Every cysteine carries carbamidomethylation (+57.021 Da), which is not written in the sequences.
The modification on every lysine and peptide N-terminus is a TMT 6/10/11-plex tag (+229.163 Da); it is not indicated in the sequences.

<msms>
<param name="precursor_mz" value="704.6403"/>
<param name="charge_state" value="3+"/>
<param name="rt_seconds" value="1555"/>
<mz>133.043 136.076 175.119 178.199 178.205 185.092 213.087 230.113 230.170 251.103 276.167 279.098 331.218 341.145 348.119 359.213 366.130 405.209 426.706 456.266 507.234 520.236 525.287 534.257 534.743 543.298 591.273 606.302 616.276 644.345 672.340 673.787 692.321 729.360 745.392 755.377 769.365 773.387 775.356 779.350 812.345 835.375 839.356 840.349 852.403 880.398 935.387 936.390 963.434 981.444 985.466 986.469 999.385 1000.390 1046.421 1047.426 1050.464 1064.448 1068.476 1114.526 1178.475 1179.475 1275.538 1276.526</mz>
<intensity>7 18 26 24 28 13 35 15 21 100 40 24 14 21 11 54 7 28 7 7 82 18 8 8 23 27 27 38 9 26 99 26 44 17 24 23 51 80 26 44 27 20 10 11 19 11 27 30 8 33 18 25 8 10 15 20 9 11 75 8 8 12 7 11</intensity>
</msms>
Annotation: b4 672.340, b5 773.387, b1 359.213, y6 692.321, y2 276.167, y8-CH4SO iso1 936.390, y3 405.209, b3 543.298, y8-CH4SO 935.387, y5 591.273, y1 175.119, a4 644.345, y7-CH4SO 775.356, a5 745.392, b5-H2O 755.377, internal PDQ 341.145, cleaved tag 230.170, y4 520.236, b7 985.466, a1 331.218, y7 839.356, y8 iso1 1000.390, y8 999.385, b3-H2O 525.287, y10-CH4SO 1178.475, b2 456.266, Imm-C(cam) 133.043
Proposed sequence: EPSETPDQCM[Oxidation]TADETR - secure
Mods: oxidation on M10
Elemental formula: C80[13C]4H135N22[15N]O36S2
Calculated monoisotopic mass: 2110.8986 Da
Precursor error: +0.2 ppm
Matched intensity: 45%
Species: Mus musculus
Measured neutral mass: 2110.899 Da
Stretches of unproven order: P6-D7

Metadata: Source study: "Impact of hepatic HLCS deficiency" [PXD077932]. Sample from Mus musculus. The sample: run type: fraction series; material: liver; genotype: Hlcs floxed; time: 24 h fasted; tmt mix: eGFP-injected control and iCre-injected Hlcs liver knockout; fraction: 9. The sample was digested using trypsin. Setup: Orbitrap Fusion Lumos, HCD.